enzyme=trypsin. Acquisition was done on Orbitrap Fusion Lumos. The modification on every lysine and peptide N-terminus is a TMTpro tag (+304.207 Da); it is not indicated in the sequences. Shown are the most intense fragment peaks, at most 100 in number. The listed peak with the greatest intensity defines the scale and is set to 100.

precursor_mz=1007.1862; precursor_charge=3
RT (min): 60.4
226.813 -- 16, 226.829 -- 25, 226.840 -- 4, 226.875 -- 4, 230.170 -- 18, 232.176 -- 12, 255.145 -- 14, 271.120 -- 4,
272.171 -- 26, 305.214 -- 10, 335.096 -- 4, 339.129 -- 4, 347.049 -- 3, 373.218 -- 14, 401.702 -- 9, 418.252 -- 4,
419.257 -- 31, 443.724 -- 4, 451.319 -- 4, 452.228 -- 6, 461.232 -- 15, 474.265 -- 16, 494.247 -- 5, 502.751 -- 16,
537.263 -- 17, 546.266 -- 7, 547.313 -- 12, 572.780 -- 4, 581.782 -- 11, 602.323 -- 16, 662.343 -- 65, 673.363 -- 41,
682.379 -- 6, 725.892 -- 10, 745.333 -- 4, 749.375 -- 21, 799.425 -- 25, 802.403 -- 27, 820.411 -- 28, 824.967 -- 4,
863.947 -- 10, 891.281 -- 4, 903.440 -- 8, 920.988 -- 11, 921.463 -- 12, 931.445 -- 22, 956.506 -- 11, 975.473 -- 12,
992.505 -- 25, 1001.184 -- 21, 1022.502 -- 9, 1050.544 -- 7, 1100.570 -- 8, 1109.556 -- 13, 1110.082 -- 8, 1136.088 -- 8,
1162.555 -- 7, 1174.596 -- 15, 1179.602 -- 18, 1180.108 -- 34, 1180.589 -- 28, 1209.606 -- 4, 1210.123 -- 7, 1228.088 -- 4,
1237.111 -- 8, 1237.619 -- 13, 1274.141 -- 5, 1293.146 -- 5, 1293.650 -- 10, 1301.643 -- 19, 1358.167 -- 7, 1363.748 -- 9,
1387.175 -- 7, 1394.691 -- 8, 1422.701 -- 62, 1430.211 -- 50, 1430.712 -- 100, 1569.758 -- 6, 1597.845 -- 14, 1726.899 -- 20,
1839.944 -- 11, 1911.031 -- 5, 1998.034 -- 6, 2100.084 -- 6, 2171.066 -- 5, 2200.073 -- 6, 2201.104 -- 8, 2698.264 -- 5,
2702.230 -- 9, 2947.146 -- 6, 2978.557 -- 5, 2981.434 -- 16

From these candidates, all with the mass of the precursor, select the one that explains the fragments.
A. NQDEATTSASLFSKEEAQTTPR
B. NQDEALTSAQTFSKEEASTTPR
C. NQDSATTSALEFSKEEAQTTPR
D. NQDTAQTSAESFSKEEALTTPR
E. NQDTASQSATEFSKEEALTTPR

Answer: C

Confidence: almost certain, 99%
Annotated peaks:
255.145,y2-NH3
272.171,y2
305.214,intact tag
373.218,y3
401.702,y7^2
419.257,b1
474.265,y4
547.313,b2
602.323,y5
662.343,b3
673.363,y6
682.379,y9^2
725.892,y10^2
749.375,b4
799.425,y11^2
802.403,y7
820.411,b5
863.947,y12^2
903.440,b6-H2O
921.463,b6
931.445,y8
1001.184,p-H2O^3
1022.502,b7
1100.570,y17^2
1136.088,y18^2
1162.555,b9-H2O
1179.602,y19^2
1180.108,y19^2 iso1
1180.589,b9
1209.606,b17^2
1237.111,y20^2
1237.619,y20^2 iso1
1293.650,b10
1363.748,y9
1422.701,b11
1569.758,b12
1597.845,y11
1726.899,y12
1839.944,y13
1911.031,y14
1998.034,y15
2201.104,b15-NH3